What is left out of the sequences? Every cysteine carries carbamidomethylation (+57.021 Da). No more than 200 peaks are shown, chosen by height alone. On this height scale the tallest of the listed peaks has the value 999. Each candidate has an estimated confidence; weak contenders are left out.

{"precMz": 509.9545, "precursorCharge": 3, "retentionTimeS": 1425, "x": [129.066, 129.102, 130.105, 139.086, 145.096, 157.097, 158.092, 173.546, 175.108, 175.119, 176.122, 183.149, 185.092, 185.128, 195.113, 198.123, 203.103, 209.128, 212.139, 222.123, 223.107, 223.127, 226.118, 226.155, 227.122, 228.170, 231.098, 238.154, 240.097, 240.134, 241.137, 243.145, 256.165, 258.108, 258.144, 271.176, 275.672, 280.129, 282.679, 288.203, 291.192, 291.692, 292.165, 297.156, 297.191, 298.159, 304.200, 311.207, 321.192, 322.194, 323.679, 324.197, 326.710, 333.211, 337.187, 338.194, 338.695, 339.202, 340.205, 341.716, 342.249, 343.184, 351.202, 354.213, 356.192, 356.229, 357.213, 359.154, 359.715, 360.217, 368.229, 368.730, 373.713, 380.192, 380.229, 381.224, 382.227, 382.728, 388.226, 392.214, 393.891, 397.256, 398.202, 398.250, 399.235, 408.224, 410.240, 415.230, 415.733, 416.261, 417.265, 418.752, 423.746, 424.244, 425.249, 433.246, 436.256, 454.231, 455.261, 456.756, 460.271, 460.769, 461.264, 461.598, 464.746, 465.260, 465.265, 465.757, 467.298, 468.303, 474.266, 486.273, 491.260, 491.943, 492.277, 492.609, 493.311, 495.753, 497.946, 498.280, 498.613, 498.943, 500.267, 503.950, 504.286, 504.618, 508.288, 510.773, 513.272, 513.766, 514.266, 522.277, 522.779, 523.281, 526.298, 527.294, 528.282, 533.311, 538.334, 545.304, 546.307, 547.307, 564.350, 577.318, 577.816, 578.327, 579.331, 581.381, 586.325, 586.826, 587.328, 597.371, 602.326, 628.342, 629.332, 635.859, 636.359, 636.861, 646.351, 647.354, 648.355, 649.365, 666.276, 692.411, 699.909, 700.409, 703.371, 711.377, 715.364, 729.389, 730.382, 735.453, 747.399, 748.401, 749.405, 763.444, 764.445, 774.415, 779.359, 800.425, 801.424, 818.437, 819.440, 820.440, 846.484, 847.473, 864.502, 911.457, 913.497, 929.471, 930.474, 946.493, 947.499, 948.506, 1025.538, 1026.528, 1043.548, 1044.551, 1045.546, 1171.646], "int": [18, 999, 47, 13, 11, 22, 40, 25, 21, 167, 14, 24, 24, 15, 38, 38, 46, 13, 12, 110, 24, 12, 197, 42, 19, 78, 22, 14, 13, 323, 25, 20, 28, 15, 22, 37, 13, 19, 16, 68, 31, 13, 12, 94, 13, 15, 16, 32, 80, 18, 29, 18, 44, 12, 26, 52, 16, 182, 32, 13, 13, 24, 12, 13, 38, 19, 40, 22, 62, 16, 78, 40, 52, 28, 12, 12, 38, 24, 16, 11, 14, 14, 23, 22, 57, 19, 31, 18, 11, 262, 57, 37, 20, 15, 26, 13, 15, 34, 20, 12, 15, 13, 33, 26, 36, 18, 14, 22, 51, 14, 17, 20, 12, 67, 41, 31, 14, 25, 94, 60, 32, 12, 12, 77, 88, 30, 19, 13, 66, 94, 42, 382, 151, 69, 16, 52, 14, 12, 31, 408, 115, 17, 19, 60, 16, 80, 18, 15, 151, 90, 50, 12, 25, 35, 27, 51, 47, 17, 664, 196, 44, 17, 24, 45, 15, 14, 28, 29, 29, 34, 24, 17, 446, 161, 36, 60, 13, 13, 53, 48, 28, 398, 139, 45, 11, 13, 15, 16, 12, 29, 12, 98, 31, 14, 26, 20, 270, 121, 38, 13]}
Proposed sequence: EKVKPQATTEQLR
Estimated probability: 0.99
PTMs: none; Molecular formula: C65H114N20O22; Precursor error: +0.0 ppm; Share of listed intensity explained: 67%; Cleavages seen: 12 of 12; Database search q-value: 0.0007; Precursor neutral mass: 1526.842 Da; Residues whose order the peaks leave open: none
Peak labels: 646.351: y5 | 747.399: y6 | 545.304: y4 | 818.437: y7 | 522.277: y9++ | 240.134: b2-H2O | 1043.548: y9 | 416.261: y3 | 226.118: int(PQ) | 647.354: y5 M+1 | 339.202: b3-H2O | 175.119: y1 | 748.401: y6 M+1 | 522.779: y9++ M+1 | 586.325: y10++ | 819.440: y7 M+1 | 1044.551: y9 M+1 | 546.307: y4 M+1 | 946.493: y8 | 297.156: int(PQA) | 513.766: y9-NH3++ | 586.826: y10++ M+1 | 504.286: prec-H2O+++ M+1 | 228.170: int(KV) | 503.950: prec-H2O+++ | 523.281: y9++ M+2 | 288.203: y2 | 513.272: y9-H2O++ | 763.444: b7-H2O | 577.318: y10-H2O++ | 417.265: y3 M+1 | 399.235: y3-NH3 | 527.294: y4-H2O | 635.859: y11++ | 467.298: b4-H2O | 587.328: y10++ M+2 | 800.425: y7-H2O | 636.359: y11++ M+1 | 203.103: int(TT) | 820.440: y7 M+2 | 692.411: b6-H2O | 648.355: y5 M+2 | 226.155: int(KP) | 514.266: y9-NH3++ M+1 | 158.092: y1-NH3 | 357.213: b3 | 382.227: b7-H2O++ | 1045.546: y9 M+2 | 198.123: int(PQ-CO) | 271.176: y2-NH3 | 749.405: y6 M+2 | 464.746: y8-H2O++ | 628.342: y5-H2O | 729.389: y6-H2O | 340.205: b3-H2O M+1 | 947.499: y8 M+1 | 504.618: prec-H2O+++ M+2 | 323.679: y5++ | 929.471: y8-NH3 | 801.424: y7-H2O M+1 | 425.249: int(KPQA) | 1025.538: y9-H2O | 241.137: b2-H2O M+1 | 185.092: int(TT-H2O) | 382.728: b7-H2O++ M+1 | 398.202: int(PQAT) | 258.144: b2 | 231.098: int(TE) | 359.154: int(TEQ) | 398.250: y3-H2O | 175.108: int(TT-CO) | 1026.528: y9-NH3 | 564.350: b5-H2O | 227.122: int(PQ) M+1 | 547.307: y4 M+2 | 636.861: y11++ M+2 | 577.816: y10-H2O++ M+1 | 282.679: b5-H2O++ | 424.244: y11+++ | 699.909: y12++ | 298.159: int(PQA) M+1 | 258.108: int(EQ) | 176.122: y1 M+1 | 948.506: y8 M+2 | 468.303: b4-H2O M+1 | 700.409: y12++ M+1 | 528.282: y4-NH3 | 433.246: b8-NH3++ | 240.097: int(EQ-H2O) | 354.213: int(KPQ) | 764.445: b7-H2O M+1 | 1171.646: y10 | 930.474: y8-NH3 M+1

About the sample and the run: Digestion: trypsin. Tandem mass spectra were obtained on Orbitrap Fusion.